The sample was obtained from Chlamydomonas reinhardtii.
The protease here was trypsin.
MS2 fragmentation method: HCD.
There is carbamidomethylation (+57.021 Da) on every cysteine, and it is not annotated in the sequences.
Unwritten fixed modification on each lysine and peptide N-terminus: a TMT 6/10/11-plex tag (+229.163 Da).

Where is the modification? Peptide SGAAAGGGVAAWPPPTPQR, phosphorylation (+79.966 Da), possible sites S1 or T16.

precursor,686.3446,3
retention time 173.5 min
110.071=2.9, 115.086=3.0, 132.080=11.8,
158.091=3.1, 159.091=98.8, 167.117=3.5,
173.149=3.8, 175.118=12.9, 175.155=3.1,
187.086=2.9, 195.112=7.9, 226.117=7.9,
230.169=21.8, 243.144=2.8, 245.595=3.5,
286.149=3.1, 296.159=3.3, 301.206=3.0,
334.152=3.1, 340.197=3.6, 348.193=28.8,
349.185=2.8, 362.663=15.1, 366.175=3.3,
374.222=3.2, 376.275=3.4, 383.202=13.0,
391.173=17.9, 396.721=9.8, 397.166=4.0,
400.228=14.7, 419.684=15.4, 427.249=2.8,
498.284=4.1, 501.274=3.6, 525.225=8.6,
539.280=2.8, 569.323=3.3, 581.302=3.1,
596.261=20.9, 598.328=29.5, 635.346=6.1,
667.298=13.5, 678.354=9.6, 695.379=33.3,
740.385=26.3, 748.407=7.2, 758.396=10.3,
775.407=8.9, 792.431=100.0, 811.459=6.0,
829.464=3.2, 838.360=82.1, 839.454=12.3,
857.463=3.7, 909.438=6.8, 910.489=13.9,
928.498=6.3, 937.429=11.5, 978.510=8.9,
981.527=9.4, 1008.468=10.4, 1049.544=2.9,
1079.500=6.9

Site: S1. Peptide: S(ph)GAAAGGGVAAWPPPTPQR. Placement on S1 fits y6 at 695.379, y7 at 792.431 and b8 at 838.360; placement on T16 does not.

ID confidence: 0.99
Marked peaks:
ion	m/z
y1	175.118
y3	400.228
y4	501.274
y5	598.328
y6	695.379
y6 2+	348.193
y7	792.431
y7 2+	396.721
y8	978.510
y9	1049.544
b1	397.166
b3	525.225
b4	596.261
b5	667.298
b8	838.360
b9	937.429
b10	1008.468
b11	1079.500
y1-NH3	158.091
y2-NH3	286.149
y3-NH3	383.202
y5-NH3	581.302
y6-NH3	678.354
y7-NH3	775.407
b3-H3PO4	427.249
b4-H3PO4	498.284
b5-H3PO4	569.323
b8-H3PO4	740.385
b9-H3PO4	839.454
b10-H3PO4	910.489
b11-H3PO4	981.527
a9	909.438
int PP-CO	167.117
int PP	195.112
int PQ	226.117
int PPT	296.159
W immonium	159.091
whole tag	230.169